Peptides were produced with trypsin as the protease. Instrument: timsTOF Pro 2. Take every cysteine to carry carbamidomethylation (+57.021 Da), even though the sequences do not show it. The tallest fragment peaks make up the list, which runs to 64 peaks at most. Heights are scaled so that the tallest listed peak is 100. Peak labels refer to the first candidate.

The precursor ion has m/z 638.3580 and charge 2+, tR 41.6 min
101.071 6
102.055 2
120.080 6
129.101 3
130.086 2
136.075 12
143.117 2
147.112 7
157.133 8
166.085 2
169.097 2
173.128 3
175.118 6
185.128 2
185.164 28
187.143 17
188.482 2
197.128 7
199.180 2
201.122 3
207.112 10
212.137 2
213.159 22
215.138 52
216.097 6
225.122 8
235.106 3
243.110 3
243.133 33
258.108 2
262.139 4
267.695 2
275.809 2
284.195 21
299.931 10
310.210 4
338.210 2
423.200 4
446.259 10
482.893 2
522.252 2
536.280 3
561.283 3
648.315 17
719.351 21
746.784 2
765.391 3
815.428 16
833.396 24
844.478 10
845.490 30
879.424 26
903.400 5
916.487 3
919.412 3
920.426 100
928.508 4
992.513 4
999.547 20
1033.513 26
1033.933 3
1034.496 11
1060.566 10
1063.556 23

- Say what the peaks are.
  y1+ +R = 175.118 | y3+ +TM(+15.99) = 423.200 | y4+ +L = 536.280 | y6+ +QT = 765.391 | y7+ +N = 879.424 | y8+ +I = 992.513 | y9+ +A = 1063.556 | b2+ +IV = 213.159 | b3+ +A = 284.195 | y7-CH4SO+ = 815.428 | y9-CH4SO+ = 999.547 | a2+ = 185.164 | Q immonium = 101.071

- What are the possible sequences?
  IVAINQTLTM(+15.99)R - almost certain, 99%

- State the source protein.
  Uncharacterized protein (GSPATT00013815001, A0D5R8), residues 186 to 196.

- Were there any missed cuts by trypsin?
  There are none.

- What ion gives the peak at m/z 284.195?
  For m/z 284.195, the assignment is b3+: the first 3 residues (IVA), charge 1+.

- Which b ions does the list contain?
  b2 and b3.